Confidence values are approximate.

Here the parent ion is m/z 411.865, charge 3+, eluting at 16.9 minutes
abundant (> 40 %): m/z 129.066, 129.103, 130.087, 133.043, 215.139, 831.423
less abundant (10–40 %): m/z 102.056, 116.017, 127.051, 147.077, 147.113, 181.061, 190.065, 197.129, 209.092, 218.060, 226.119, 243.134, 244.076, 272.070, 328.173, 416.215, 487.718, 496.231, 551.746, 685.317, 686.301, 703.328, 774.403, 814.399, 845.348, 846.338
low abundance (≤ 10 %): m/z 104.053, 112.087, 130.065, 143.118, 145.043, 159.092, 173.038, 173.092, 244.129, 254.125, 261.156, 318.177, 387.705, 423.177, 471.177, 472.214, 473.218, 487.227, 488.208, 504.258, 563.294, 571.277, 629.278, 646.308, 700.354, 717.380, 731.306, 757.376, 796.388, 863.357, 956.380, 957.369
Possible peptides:
  LEC[Carbamidomethyl]GGGRWGNK 99%
PTMs: carbamidomethylation on C3
Elemental formula: C51H80N18O16S
Intensity explained: 62%
Bonds covered: 8 of 10
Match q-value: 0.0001
Measured neutral mass: 1232.573 Da
Matched peaks: 102.06 -> immonium E | 112.09 -> immonium R-17 | 129.10 -> y1-18 | 130.09 -> y1-17 | 133.04 -> immonium C(cam) | 147.11 -> y1 | 159.09 -> immonium W | 190.07 -> internal-C[Carbamidomethyl]G-28 | 215.14 -> a2 | 218.06 -> internal-C[Carbamidomethyl]G | 243.13 -> b2 | 244.13 -> y2-17 | 261.16 -> y2 | 318.18 -> y3 | 328.17 -> internal-GGGR | 387.71 -> y7^2 | 416.22 -> y8^2 | 487.72 -> y9-17^2 | 496.23 -> y9^2 | 504.26 -> y4 | 551.75 -> y10-18^2 | 700.35 -> y6-17 | 717.38 -> y6 | 757.38 -> y7-17 | 774.40 -> y7 | 814.40 -> y8-17 | 831.42 -> y8

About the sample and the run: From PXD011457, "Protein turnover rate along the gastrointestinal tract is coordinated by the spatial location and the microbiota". Source species: Mus musculus. Experimental condition: fraction: SAX fraction pH 11. Peptides were generated by digestion with trypsin. Fragmentation | HCD.